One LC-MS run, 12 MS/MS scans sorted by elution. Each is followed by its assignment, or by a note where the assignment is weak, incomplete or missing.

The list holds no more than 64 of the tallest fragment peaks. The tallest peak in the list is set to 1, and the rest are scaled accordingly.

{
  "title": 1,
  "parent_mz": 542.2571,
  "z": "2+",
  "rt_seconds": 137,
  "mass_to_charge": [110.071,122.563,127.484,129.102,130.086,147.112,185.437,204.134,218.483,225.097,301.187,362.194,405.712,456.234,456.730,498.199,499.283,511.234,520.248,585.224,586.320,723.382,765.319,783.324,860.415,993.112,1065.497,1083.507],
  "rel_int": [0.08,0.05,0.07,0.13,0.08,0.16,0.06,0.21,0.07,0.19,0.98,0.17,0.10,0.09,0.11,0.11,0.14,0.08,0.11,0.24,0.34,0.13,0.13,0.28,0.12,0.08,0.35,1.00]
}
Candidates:
- GDTSHSPTPGK - 0.99
Peak labels:
| m/z | ion |
|---|---|
| 110.071 | imm(H) |
| 129.102 | y1-H2O+ |
| 130.086 | y1-NH3+ |
| 147.112 | y1+ |
| 204.134 | y2+ |
| 225.097 | int SH |
| 301.187 | y3+ |
| 362.194 | y7++ |
| 405.712 | y8++ |
| 456.234 | y9++ |
| 498.199 | b5+ |
| 499.283 | y5+ |
| 585.224 | b6+ |
| 586.320 | y6+ |
| 723.382 | y7+ |
| 765.319 | b8-H2O+ |
| 783.324 | b8+ |
| 1083.507 | p+ |

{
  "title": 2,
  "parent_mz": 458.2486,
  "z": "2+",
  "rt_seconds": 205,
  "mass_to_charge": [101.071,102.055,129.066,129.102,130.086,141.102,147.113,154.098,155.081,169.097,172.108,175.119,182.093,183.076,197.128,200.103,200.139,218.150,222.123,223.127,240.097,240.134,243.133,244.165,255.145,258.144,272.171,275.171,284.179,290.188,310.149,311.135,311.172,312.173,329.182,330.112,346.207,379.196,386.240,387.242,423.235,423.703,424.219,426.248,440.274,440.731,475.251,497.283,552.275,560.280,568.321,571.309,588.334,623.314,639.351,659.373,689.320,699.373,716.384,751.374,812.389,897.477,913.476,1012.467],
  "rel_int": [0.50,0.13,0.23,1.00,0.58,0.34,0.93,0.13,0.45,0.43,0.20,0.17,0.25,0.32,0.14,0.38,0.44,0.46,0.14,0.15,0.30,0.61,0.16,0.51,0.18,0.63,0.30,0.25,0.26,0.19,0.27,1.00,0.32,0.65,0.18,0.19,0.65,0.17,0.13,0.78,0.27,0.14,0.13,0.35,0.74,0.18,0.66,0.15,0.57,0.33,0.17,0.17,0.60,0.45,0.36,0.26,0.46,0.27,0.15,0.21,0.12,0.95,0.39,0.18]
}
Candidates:
- QAQLEAQK - 0.95
Peak labels:
| m/z | ion |
|---|---|
| 101.071 | a1+ |
| 102.055 | imm(E) |
| 129.102 | y1-H2O+ |
| 130.086 | y1-NH3+ |
| 147.113 | y1+ |
| 172.108 | a2+ |
| 182.093 | b2-H2O+ |
| 183.076 | b2-NH3+ |
| 200.103 | b2+ |
| 243.133 | int LE |
| 258.144 | y2-NH3+ |
| 275.171 | y2+ |
| 310.149 | b3-H2O+ |
| 311.135 | b3-NH3+ |
| 329.182 | y3-NH3+ |
| 346.207 | y3+ |
| 423.235 | b4-H2O+ |
| 424.219 | b4-NH3+ |
| 475.251 | y4+ |
| 552.275 | b5-H2O+ |
| 571.309 | y5-NH3+ |
| 588.334 | y5+ |
| 623.314 | b6-H2O+ |
| 699.373 | y6-NH3+ |
| 751.374 | b7-H2O+ |

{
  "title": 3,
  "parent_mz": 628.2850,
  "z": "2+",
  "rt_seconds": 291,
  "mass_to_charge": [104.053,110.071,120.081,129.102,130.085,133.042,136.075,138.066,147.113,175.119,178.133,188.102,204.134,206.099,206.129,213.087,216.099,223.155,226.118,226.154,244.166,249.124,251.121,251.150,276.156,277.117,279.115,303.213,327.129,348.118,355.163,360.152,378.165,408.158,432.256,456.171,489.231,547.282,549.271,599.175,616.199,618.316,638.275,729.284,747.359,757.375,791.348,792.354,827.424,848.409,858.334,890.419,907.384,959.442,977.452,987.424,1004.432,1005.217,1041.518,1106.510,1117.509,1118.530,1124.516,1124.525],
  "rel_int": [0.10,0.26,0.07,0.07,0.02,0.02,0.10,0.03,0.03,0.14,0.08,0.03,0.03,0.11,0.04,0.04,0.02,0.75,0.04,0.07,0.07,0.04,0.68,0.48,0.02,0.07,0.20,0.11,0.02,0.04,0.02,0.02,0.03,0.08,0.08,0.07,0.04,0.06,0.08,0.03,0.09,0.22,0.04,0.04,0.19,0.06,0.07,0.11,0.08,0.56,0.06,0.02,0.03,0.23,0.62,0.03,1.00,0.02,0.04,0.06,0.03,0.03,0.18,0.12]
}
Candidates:
- MFETEADEKR - 0.99
Peak labels:
| m/z | ion |
|---|---|
| 104.053 | imm(M) |
| 120.081 | imm(F) |
| 175.119 | y1+ |
| 249.124 | int FE-CO |
| 251.121 | a2+ |
| 277.117 | int FE |
| 279.115 | b2+ |
| 303.213 | y2+ |
| 360.152 | int FET-H2O |
| 378.165 | int FET |
| 408.158 | b3+ |
| 432.256 | y3+ |
| 489.231 | y8++ |
| 547.282 | y4+ |
| 618.316 | y5+ |
| 747.359 | y6+ |
| 848.409 | y7+ |
| 959.442 | y8-H2O+ |
| 977.452 | y8+ |
| 1106.510 | y9-H2O+ |
| 1124.525 | y9+ |

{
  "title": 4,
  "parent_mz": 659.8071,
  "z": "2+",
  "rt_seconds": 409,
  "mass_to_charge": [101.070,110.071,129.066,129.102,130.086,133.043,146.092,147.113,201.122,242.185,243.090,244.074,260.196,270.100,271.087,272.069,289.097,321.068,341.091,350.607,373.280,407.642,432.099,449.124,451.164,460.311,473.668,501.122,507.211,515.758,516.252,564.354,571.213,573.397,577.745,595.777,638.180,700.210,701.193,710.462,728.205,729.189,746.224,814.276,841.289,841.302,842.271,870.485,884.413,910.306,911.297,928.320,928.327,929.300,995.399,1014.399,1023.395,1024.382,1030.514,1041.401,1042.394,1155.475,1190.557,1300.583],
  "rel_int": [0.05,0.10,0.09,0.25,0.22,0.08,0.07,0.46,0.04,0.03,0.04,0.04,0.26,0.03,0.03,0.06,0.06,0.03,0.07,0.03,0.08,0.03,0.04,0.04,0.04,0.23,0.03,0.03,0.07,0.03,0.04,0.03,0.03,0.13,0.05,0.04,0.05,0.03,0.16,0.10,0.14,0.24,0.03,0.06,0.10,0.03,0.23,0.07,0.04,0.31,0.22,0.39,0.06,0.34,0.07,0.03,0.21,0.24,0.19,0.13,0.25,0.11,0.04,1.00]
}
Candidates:
- QC[+57.0215]C[+57.0215]C[+57.0215]HLSLLK - 0.99
Peak labels:
| m/z | ion |
|---|---|
| 101.070 | a1+ |
| 110.071 | imm(H) |
| 129.102 | y1-H2O+ |
| 130.086 | y1-NH3+ |
| 133.043 | imm(C(cam)) |
| 147.113 | y1+ |
| 201.122 | int LS |
| 242.185 | y2-H2O+ |
| 260.196 | y2+ |
| 271.087 | b2-H2O+ |
| 272.069 | b2-NH3+ |
| 289.097 | b2+ |
| 321.068 | int C[+57.0215]C[+57.0215] |
| 373.280 | y3+ |
| 432.099 | b3-NH3+ |
| 449.124 | b3+ |
| 460.311 | y4+ |
| 473.668 | b7++ |
| 515.758 | y8++ |
| 571.213 | int C[+57.0215]C[+57.0215]HL |
| 573.397 | y5+ |
| 577.745 | b9-H2O++ |
| 595.777 | y9++ |
| 710.462 | y6+ |
| 728.205 | b5-H2O+ |
| 729.189 | b5-NH3+ |
| 746.224 | b5+ |
| 841.289 | b6-H2O+ |
| 842.271 | b6-NH3+ |
| 870.485 | y7+ |
| 928.320 | b7-H2O+ |
| 929.300 | b7-NH3+ |
| 1030.514 | y8+ |
| 1041.401 | b8-H2O+ |
| 1042.394 | b8-NH3+ |
| 1155.475 | b9-NH3+ |
| 1190.557 | y9+ |

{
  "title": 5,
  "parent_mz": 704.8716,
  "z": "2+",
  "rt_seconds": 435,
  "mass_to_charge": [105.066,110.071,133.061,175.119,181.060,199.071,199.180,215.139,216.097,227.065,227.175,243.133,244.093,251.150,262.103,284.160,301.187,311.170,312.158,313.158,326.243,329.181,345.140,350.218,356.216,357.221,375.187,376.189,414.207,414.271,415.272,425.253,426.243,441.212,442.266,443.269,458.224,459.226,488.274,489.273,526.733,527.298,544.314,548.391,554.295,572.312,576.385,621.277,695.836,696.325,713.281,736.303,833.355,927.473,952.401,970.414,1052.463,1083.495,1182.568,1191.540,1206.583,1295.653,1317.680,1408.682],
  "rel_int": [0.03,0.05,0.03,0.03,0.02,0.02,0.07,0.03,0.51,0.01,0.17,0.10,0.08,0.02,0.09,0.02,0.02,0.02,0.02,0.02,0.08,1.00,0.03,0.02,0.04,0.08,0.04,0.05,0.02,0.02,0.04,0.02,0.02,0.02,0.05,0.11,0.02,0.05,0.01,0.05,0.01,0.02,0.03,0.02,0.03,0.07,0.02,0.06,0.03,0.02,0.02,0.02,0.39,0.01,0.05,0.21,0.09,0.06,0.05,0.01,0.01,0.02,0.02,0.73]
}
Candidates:
- LLVIHPDC[+57.0215]QSAR - 0.99
Peak labels:
| m/z | ion |
|---|---|
| 110.071 | imm(H) |
| 175.119 | y1+ |
| 199.180 | a2+ |
| 227.175 | b2+ |
| 326.243 | b3+ |
| 350.218 | int VIH |
| 548.391 | a5+ |
| 576.385 | b5+ |
| 621.277 | y5+ |
| 736.303 | y6+ |
| 833.355 | y7+ |
| 952.401 | y8-H2O+ |
| 970.414 | y8+ |
| 1083.495 | y9+ |
| 1182.568 | y10+ |
| 1295.653 | y11+ |

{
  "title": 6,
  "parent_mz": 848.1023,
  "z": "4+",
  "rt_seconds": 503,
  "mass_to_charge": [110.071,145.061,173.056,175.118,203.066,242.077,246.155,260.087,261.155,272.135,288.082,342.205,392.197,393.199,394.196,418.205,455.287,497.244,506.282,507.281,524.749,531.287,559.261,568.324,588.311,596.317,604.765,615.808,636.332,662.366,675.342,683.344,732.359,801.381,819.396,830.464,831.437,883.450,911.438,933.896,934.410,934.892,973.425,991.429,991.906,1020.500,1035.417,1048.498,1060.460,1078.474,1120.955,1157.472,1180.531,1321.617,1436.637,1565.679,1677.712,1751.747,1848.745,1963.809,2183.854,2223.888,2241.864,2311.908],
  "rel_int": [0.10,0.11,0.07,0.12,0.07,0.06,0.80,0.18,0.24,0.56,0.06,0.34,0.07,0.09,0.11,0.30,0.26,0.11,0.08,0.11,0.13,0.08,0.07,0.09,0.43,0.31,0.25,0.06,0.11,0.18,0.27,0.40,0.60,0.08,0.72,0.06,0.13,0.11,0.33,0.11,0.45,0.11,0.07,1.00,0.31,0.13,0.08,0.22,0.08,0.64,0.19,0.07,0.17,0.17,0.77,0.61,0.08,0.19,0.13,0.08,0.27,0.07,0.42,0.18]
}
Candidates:
- RDPQVSPMHC[+57.0215]LDEEGDDSDGASGDSGSGLGDAR - 0.99
Peak labels:
| m/z | ion |
|---|---|
| 110.071 | imm(H) |
| 145.061 | int SG |
| 173.056 | int GD |
| 175.118 | y1+ |
| 203.066 | int DS |
| 242.077 | int SDG-H2O |
| 246.155 | y2+ |
| 260.087 | int SDG |
| 272.135 | b2+ |
| 288.082 | int GDD |
| 418.205 | y4+ |
| 497.244 | b4+ |
| 524.749 | b9++ |
| 531.287 | y5+ |
| 588.311 | y6+ |
| 596.317 | b5+ |
| 604.765 | b10++ |
| 675.342 | y7+ |
| 683.344 | b6+ |
| 732.359 | y8+ |
| 801.381 | y9-H2O+ |
| 819.396 | y9+ |
| 911.438 | b8+ |
| 933.896 | b16++ |
| 934.410 | y10+ |
| 973.425 | y11-H2O+ |
| 991.429 | y11+ |
| 1020.500 | a9+ |
| 1048.498 | b9+ |
| 1060.460 | y12-H2O+ |
| 1078.474 | y12+ |
| 1120.955 | b20++ |
| 1321.617 | b11+ |
| 1436.637 | b12+ |
| 1565.679 | b13+ |
| 1677.712 | b14-NH3+ |
| 1751.747 | b15+ |
| 1848.745 | b16-H2O+ |
| 1963.809 | b17-H2O+ |
| 2183.854 | b19+ |
| 2223.888 | b20-NH3+ |
| 2311.908 | b21+ |

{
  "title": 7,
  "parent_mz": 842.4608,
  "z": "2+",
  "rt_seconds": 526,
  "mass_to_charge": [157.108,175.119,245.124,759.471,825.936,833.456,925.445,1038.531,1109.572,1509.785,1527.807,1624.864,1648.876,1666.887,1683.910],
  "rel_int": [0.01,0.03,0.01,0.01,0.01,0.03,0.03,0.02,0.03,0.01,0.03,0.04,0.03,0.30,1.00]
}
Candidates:
- RPLNNNSEIALSLSR - 0.90
Peak labels:
| m/z | ion |
|---|---|
| 157.108 | y1-H2O+ |
| 175.119 | y1+ |
| 245.124 | y2-NH3+ |
| 759.471 | y7+ |
| 833.456 | p-H2O++ |
| 925.445 | b8+ |
| 1038.531 | b9+ |
| 1109.572 | b10+ |
| 1509.785 | b14+ |
| 1527.807 | y14+ |
| 1683.910 | p+ |

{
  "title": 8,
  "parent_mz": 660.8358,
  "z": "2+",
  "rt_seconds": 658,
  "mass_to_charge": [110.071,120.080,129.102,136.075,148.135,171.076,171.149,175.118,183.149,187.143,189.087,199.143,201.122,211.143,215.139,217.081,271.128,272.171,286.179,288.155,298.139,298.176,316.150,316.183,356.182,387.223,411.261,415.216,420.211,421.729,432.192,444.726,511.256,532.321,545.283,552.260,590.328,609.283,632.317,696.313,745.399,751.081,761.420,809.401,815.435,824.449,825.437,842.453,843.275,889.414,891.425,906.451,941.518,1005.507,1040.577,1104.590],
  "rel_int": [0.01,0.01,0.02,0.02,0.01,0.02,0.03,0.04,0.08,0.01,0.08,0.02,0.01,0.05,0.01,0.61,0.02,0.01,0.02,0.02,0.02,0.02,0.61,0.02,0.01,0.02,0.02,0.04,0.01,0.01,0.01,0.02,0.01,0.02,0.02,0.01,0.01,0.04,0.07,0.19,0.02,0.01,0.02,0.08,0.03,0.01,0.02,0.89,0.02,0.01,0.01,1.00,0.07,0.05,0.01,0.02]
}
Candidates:
- SEVVPLSGMM[+15.9949]VR - 0.50
- SEVVPLSGM[+15.9949]MVR - 0.45
The peaks do not settle the modification site.
Peak labels, taking the likeliest candidate:
| m/z | ion |
|---|---|
| 171.149 | int VV-CO |
| 175.118 | y1+ |
| 183.149 | int PL-CO |
| 189.087 | a2+ |
| 199.143 | int VV |
| 201.122 | int LS |
| 211.143 | int PL |
| 217.081 | b2+ |
| 288.155 | a3+ |
| 298.139 | b3-H2O+ |
| 298.176 | int PLS |
| 316.150 | b3+ |
| 387.223 | a4+ |
| 415.216 | b4+ |
| 444.726 | y8-H2O++ |
| 545.283 | y5-CH4SO+ |
| 552.260 | y4+ |
| 609.283 | y5+ |
| 632.317 | y6-CH4SO+ |
| 696.313 | y6+ |
| 745.399 | y7-CH4SO+ |
| 809.401 | y7+ |
| 842.453 | y8-CH4SO+ |
| 889.414 | y8-NH3+ |
| 906.451 | y8+ |
| 941.518 | y9-CH4SO+ |
| 1005.507 | y9+ |
| 1104.590 | y10+ |

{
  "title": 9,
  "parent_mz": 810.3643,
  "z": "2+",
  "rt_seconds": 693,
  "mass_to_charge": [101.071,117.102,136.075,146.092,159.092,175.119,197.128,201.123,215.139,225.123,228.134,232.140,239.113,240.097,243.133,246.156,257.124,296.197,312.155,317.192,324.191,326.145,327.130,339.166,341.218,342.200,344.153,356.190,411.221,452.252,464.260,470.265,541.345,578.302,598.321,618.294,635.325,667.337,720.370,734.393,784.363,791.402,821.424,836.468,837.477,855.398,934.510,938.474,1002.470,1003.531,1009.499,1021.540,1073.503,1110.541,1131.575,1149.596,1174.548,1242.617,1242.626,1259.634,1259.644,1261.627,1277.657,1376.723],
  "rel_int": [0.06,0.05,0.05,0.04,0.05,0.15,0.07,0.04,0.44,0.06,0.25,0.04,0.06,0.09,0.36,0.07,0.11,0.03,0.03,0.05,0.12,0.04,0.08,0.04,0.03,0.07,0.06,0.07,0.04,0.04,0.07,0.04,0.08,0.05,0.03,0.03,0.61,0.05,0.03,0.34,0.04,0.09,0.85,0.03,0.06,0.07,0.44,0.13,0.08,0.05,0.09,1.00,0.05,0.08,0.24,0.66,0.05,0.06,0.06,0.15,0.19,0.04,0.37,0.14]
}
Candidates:
- LDGC[+57.0215]TAFALM[+15.9949]YEGR - 0.90
Peak labels:
| m/z | ion |
|---|---|
| 136.075 | imm(Y) |
| 175.119 | y1+ |
| 201.123 | a2+ |
| 232.140 | y2+ |
| 344.153 | y3-NH3+ |
| 784.363 | y6+ |
| 791.402 | y7-CH4SO+ |
| 855.398 | y7+ |
| 938.474 | y8-CH4SO+ |
| 1002.470 | y8+ |
| 1009.499 | y9-CH4SO+ |
| 1073.503 | y9+ |
| 1174.548 | y10+ |

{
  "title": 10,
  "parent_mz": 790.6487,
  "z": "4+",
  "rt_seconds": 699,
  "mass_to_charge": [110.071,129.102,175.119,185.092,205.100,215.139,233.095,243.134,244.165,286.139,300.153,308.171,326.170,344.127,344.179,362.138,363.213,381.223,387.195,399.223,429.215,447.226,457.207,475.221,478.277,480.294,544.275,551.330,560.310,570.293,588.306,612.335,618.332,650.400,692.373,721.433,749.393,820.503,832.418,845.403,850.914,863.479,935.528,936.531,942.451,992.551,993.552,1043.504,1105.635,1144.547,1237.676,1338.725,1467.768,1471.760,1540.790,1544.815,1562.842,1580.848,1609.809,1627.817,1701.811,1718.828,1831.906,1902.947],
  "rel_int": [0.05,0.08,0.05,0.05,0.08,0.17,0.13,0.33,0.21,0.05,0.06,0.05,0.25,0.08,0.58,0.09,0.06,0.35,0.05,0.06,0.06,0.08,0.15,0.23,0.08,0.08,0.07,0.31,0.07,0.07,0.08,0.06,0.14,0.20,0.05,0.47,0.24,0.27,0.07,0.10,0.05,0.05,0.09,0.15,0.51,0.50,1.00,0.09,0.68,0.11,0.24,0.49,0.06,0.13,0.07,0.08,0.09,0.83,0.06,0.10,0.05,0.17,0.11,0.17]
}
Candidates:
- DSKPNISAHHISLASC[+57.0215]LALTTPSEELPDR - 0.90
Peak labels:
| m/z | ion |
|---|---|
| 110.071 | imm(H) |
| 175.119 | y1+ |
| 387.195 | y3+ |
| 845.403 | y7+ |
| 850.914 | b16-H2O++ |
| 942.451 | y8+ |
| 1043.504 | y9+ |
| 1144.547 | y10+ |
| 1471.760 | b14+ |
| 1540.790 | b15-H2O+ |
| 1701.811 | b16-NH3+ |
| 1718.828 | b16+ |
| 1831.906 | b17+ |
| 1902.947 | b18+ |

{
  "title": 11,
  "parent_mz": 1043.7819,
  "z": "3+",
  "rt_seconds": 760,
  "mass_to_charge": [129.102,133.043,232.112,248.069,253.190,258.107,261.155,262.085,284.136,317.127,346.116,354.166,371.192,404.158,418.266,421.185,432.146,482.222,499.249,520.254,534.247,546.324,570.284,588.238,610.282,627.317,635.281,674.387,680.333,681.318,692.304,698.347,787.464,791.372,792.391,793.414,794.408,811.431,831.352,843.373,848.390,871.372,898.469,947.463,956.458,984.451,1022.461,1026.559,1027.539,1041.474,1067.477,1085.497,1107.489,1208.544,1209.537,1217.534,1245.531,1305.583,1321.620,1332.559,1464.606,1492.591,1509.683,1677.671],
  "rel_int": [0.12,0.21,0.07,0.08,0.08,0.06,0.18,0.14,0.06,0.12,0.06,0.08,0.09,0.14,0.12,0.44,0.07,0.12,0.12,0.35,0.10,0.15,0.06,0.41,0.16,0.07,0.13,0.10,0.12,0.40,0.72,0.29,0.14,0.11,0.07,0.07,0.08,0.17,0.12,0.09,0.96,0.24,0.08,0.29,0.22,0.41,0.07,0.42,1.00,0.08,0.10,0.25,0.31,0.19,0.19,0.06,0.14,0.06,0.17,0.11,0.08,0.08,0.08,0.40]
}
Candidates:
- NDDSRPWLTC[+57.0215]SC[+57.0215]QGMLTC[+57.0215]VGVGDVC[+57.0215]NK - 0.99
Peak labels:
| m/z | ion |
|---|---|
| 129.102 | y1-H2O+ |
| 133.043 | imm(C(cam)) |
| 248.069 | int C[+57.0215]S |
| 261.155 | y2+ |
| 262.085 | int TC[+57.0215] |
| 284.136 | int PW |
| 317.127 | int QGM |
| 346.116 | int C[+57.0215]QG |
| 371.192 | int VGDV |
| 404.158 | y3-NH3+ |
| 421.185 | y3+ |
| 520.254 | y4+ |
| 534.247 | b9-H2O++ |
| 588.238 | b5+ |
| 635.281 | y5+ |
| 692.304 | y6+ |
| 791.372 | y7+ |
| 843.373 | a7+ |
| 848.390 | y8+ |
| 871.372 | b7+ |
| 947.463 | y9+ |
| 956.458 | a8+ |
| 984.451 | b8+ |
| 1085.497 | b9+ |
| 1107.489 | y10+ |
| 1208.544 | y11+ |
| 1217.534 | a10+ |
| 1245.531 | b10+ |
| 1321.620 | y12+ |
| 1332.559 | b11+ |
| 1464.606 | a12+ |
| 1492.591 | b12+ |
| 1509.683 | y14+ |
| 1677.671 | b14+ |

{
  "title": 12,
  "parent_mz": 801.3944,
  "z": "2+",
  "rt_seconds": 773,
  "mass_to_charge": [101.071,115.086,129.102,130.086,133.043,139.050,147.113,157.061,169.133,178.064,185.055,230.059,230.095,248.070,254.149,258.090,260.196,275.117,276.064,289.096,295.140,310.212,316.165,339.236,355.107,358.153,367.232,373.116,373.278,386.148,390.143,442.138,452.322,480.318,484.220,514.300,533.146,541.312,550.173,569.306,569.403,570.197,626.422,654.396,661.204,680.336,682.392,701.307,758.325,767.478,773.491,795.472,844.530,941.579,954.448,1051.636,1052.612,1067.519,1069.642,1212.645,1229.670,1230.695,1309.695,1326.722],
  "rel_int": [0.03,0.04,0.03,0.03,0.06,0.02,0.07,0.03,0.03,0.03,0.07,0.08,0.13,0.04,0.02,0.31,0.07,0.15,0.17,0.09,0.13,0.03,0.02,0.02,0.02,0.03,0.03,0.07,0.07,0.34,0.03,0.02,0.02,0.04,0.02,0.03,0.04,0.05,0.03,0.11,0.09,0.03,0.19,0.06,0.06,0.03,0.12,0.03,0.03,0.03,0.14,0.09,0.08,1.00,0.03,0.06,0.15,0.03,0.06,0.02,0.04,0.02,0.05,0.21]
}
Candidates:
- C[+57.0215]DPC[+57.0215]QPAFGPVLLK - 0.99
Peak labels:
| m/z | ion |
|---|---|
| 101.071 | imm(Q) |
| 129.102 | y1-H2O+ |
| 130.086 | y1-NH3+ |
| 133.043 | a1+ |
| 147.113 | y1+ |
| 230.095 | int PC[+57.0215]-CO |
| 248.070 | a2+ |
| 254.149 | int GPV |
| 258.090 | int PC[+57.0215] |
| 260.196 | y2+ |
| 276.064 | b2+ |
| 289.096 | int C[+57.0215]Q |
| 310.212 | int PVL |
| 316.165 | int PAF |
| 355.107 | b3-H2O+ |
| 367.232 | int GPVL |
| 373.116 | b3+ |
| 373.278 | y3+ |
| 386.148 | int PC[+57.0215]Q |
| 533.146 | b4+ |
| 569.306 | int PAFGPV |
| 569.403 | y5+ |
| 626.422 | y6+ |
| 661.204 | b5+ |
| 701.307 | int PC[+57.0215]QPAF |
| 773.491 | y7+ |
| 844.530 | y8+ |
| 941.579 | y9+ |
| 1052.612 | y10-NH3+ |
| 1069.642 | y10+ |
| 1212.645 | y11-NH3+ |
| 1229.670 | y11+ |
| 1309.695 | y12-NH3+ |
| 1326.722 | y12+ |

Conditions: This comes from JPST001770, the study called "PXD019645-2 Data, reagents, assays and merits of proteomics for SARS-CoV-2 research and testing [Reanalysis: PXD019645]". Peptides were produced with trypsin as the protease. Which instrument? Orbitrap Fusion Lumos.